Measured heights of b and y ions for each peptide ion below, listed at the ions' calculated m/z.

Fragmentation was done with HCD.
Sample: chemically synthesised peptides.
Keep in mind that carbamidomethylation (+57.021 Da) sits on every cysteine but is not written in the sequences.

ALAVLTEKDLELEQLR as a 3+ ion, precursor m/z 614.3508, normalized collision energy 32
828.962 (100) "y14^2"
743.909 (93) "y12^2"
185.128 (87) "b2"
256.166 (67) "b3"
687.367 (58) "y11^2"
658.388 (48) "y5"
1015.542 (46) "y8"
793.443 (43) "y13^2"
545.304 (37) "y4"
787.431 (33) "y6"
572.322 (29) "y9^2"
900.515 (24) "y7"
416.262 (21) "y3"
1143.637 (20) "y9"
355.234 (18) "b4"
636.843 (14) "y10^2"
175.119 (13) "y1"
1373.727 (12) "y11"
1272.679 (12) "y10"
941.530 (9) "b9"
288.203 (8) "y2"
1183.657 (4) "b11"
1054.614 (3) "b10"
885.504 (3) "y15^2"
468.318 (3) "b5"
329.698 (2) "y5^2"
1486.811 (2) "y12"
471.269 (1) "b9^2"

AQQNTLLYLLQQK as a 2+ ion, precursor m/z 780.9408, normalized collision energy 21
792.461 (100) "y6"
681.393 (93) "y11^2"
905.545 (92) "y7"
200.103 (63) "b2"
1361.779 (62) "y11"
516.314 (57) "y4"
629.398 (56) "y5"
403.230 (54) "y3"
1018.630 (52) "y8"
1233.720 (51) "y10"
769.420 (35) "b7"
1119.677 (32) "y9"
656.336 (31) "b6"
1045.568 (28) "b9"
328.162 (27) "b3"
1158.652 (26) "b10"
543.252 (26) "b5"
275.171 (24) "y2"
932.484 (21) "b8"
442.204 (13) "b4"
147.113 (11) "y1"
745.422 (10) "y12^2"
1286.710 (8) "b11"
1414.769 (5) "b12"

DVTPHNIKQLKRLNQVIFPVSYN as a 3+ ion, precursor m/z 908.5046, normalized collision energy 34
133.061 (100) "y1"
999.584 (67) "b17^2"
296.124 (62) "y2"
1073.118 (59) "b18^2"
943.042 (54) "b16^2"
579.277 (41) "y5"
215.103 (39) "b2"
383.156 (25) "y3"
893.508 (24) "b15^2"
777.389 (22) "b7"
726.346 (20) "y6"
664.305 (17) "b6"
316.150 (16) "b3"
1171.179 (13) "b20^2"
550.262 (11) "b5"
829.478 (9) "b14^2"
1214.695 (7) "b21^2"
905.484 (6) "b8"
1121.645 (5) "b19^2"

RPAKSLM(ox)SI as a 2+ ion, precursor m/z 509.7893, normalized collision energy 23
400.726 (100) "b7^2"
444.242 (96) "b8^2"
862.470 (37) "y8"
653.409 (34) "b6"
219.134 (27) "y2"
800.445 (26) "b7"
366.169 (21) "y3"
566.285 (11) "y5"
540.325 (9) "b5"
254.161 (9) "b2"
325.198 (8) "b3"
765.417 (8) "y7"
479.253 (7) "y4"
132.102 (7) "y1"

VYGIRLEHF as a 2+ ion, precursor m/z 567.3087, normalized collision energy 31
871.478 (100) "y7"
831.472 (75) "b7"
1034.542 (43) "y8"
517.775 (40) "y8^2"
303.145 (27) "y2"
484.769 (24) "b8^2"
166.086 (16) "y1"
263.139 (14) "b2"
589.346 (8) "b5"
320.160 (8) "b3"
968.531 (8) "b8"
701.373 (8) "y5"
436.243 (7) "y7^2"
814.457 (6) "y6"
702.430 (6) "b6"

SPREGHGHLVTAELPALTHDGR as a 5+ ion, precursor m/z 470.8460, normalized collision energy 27
433.728 (100) "y8^2"
686.342 (70) "b13^2"
289.487 (32) "y8^3"
486.244 (27) "b9^2"
429.702 (26) "b8^2"
535.778 (22) "b10^2"
621.821 (18) "b12^2"
385.201 (18) "y7^2"
585.274 (16) "y5"
490.270 (13) "y9^2"
698.358 (12) "y6"
232.140 (11) "y2"
586.302 (10) "b11^2"
866.448 (9) "y8"
484.226 (9) "y4"
769.395 (9) "y7"
742.884 (7) "b14^2"
349.683 (7) "y6^2"
640.833 (5) "y12^2"
554.791 (5) "y10^2"
590.309 (4) "y11^2"
347.167 (4) "y3"
414.883 (3) "b12^3"
457.897 (3) "b13^3"
293.141 (3) "y5^2"
175.119 (3) "y1"
242.617 (2) "y4^2"
185.092 (2) "b2"
858.397 (2) "b8"
721.338 (2) "b7"
324.498 (1) "b9^3"

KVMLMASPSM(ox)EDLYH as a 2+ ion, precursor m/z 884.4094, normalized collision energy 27
156.077 (100) "y1"
1007.414 (50) "y8"
1094.446 (49) "y9"
1165.483 (41) "y10"
761.405 (37) "b7"
674.373 (33) "b6"
319.140 (29) "y2"
603.336 (28) "b5"
1296.524 (26) "y11"
472.295 (26) "b4"
359.211 (17) "b3"
432.224 (10) "y3"
228.171 (10) "b2"
1409.608 (8) "y12"
547.251 (7) "y4"
668.801 (6) "b12^2"
1336.595 (5) "b12"
910.361 (5) "y7"
648.765 (4) "y11^2"
676.294 (4) "y5"
1612.742 (4) "b14"
820.362 (3) "y14^2"
1540.648 (3) "y13"

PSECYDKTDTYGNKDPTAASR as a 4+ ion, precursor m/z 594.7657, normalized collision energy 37
602.326 (100) "y6"
505.273 (24) "y5"
404.225 (21) "y4"
717.353 (17) "y7"
301.666 (16) "y6^2"
185.092 (11) "b2"
175.119 (8) "y1"
333.188 (8) "y3"
752.256 (7) "b6"
314.135 (6) "b3"
474.165 (6) "b4"
1016.512 (5) "y10"
640.815 (3) "y12^2"
508.760 (3) "y10^2"
698.329 (3) "y13^2"
748.852 (3) "y14^2"
590.291 (3) "y11^2"
262.151 (3) "y2"
592.246 (2) "b15^3"
830.351 (2) "b14^2"
845.448 (2) "y8"
870.413 (2) "y16^2"
880.351 (2) "b7"
637.229 (2) "b5"
423.227 (2) "y8^2"
688.309 (2) "y18^3"
548.716 (2) "b9^2"
812.900 (1) "y15^2"
887.865 (1) "b15^2"
760.334 (1) "y20^3"
480.249 (1) "y9^2"
981.398 (1) "b8"
1179.575 (1) "y11"
491.203 (1) "b8^2"
1096.425 (1) "b9"
359.180 (1) "y7^2"

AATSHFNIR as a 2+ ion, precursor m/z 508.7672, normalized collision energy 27
437.730 (100) "y7^2"
549.314 (68) "y4"
343.690 (58) "y5^2"
686.373 (52) "y5"
473.249 (49) "y8^2"
773.405 (47) "y6"
874.453 (41) "y7"
387.206 (40) "y6^2"
143.081 (22) "b2"
402.246 (20) "y3"
175.119 (18) "y1"
468.220 (12) "b5"
244.129 (12) "b3"
615.289 (6) "b6"
842.416 (5) "b8"
288.203 (4) "y2"
945.490 (4) "y8"
729.331 (4) "b7"
331.161 (2) "b4"

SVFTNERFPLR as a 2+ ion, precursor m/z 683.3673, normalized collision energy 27
175.119 (100) "y1"
1191.616 (69) "b10"
344.716 (46) "y5^2"
187.108 (30) "b2"
532.324 (27) "y4"
385.256 (27) "y3"
834.410 (20) "b7"
981.479 (19) "b8"
590.317 (17) "y9^2"
678.309 (12) "b6"
334.176 (12) "b3"
516.783 (10) "y8^2"
688.425 (8) "y5"
1032.558 (5) "y8"
435.224 (4) "b4"
409.238 (4) "y6^2"